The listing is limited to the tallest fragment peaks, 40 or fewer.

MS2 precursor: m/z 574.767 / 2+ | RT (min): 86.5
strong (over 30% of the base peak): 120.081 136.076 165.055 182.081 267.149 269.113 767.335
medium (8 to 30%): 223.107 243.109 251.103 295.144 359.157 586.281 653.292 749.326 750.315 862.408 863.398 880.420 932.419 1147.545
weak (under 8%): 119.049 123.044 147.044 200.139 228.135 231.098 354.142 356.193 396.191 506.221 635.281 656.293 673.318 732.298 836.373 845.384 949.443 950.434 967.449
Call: FFTEQNLSY
Estimated probability: 99%
Close rivals: none close
Chemical formula: C54H73N11O17 | Calculated monoisotopic mass: 1147.5186 Da | Backbone bonds with an ion: 6 of 8 | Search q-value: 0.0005 | Protein: Thiopurine S-methyltransferase (TPMT, P51580) | Residues: 99-107 | Protein's organism: Homo sapiens
Fragment matches:
y1 182.081
y2 269.113
b2 295.144
b3 396.191
b5 653.292
b6 767.335
b7 880.420
b8 967.449
y2-18 251.103
y7-18 836.373
b5-18 635.281
b6-18 749.326
b6-17 750.315
b7-18 862.408
b7-17 863.398
b8-18 949.443
b8-17 950.434
a2 267.149
int. NL-28 200.139
int. NL 228.135
int. TE 231.098
int. QN 243.109
int. QNL 356.193
int. TEQ 359.157
int. FTEQ 506.221
immonium F 120.081
immonium Y 136.076

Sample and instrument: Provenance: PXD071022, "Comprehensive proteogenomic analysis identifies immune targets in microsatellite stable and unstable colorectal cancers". The sample under study is from Homo sapiens. The peptides were not produced by a protease digestion step. Instrument for these spectra: Orbitrap Ascend.